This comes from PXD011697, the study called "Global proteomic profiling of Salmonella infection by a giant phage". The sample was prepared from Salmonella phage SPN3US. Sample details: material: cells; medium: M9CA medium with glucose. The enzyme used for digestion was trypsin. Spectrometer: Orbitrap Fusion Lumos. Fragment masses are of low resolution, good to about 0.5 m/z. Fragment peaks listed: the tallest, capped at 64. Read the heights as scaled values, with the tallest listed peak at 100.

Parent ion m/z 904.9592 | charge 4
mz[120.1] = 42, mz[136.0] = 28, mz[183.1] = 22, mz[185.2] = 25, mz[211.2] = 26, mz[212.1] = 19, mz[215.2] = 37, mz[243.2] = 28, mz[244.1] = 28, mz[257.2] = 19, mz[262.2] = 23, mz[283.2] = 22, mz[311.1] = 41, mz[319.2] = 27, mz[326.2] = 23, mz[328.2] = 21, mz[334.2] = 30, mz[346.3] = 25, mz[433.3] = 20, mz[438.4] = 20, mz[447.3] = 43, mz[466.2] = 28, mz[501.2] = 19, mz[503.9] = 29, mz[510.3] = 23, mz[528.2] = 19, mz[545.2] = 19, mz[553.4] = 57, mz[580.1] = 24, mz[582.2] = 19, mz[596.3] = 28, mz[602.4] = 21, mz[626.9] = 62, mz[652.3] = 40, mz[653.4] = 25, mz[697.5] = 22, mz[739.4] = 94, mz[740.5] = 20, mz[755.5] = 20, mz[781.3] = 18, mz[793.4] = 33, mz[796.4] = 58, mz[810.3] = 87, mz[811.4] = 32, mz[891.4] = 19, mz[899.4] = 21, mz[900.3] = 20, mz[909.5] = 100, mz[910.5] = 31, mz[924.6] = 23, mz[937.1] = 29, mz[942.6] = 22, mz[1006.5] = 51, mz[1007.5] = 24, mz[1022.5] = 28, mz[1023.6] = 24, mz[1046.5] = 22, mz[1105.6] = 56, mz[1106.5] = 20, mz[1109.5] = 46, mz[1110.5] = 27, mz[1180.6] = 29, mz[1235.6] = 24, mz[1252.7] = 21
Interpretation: DNRPVTLPIVFADM[+15.9949]PDLAQQQAASIVASWFGSR, probability 99%
PTMs: oxidation on M14
Precursor error: -1.9 ppm
Matched intensity: 60%
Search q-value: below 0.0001
Residues the ladder does not order: D1-V5, T6-L7, A12-M14, P15-D16, L17-A22, S32-R33
Peak identities:
120.1 F immonium
244.1 y2-H2O
262.2 y2
319.2 y3
447.3 b8²⁺
466.2 y4
503.9 b9²⁺
553.4 b10²⁺
582.2 b5
626.9 b11²⁺
652.3 y5
739.4 y6
740.5 y6 M+1
793.4 b14²⁺
796.4 b7
810.3 y7
811.4 y7 M+1
891.4 y8-H2O
899.4 b16²⁺
909.5 y8
1006.5 b9
1007.5 b9 M+1
1022.5 y9
1046.5 b19-H2O²⁺
1105.6 b10
1106.5 b10 M+1
1109.5 y10
1110.5 y10 M+1
1180.6 y11
1235.6 b11-NH3
1252.7 b11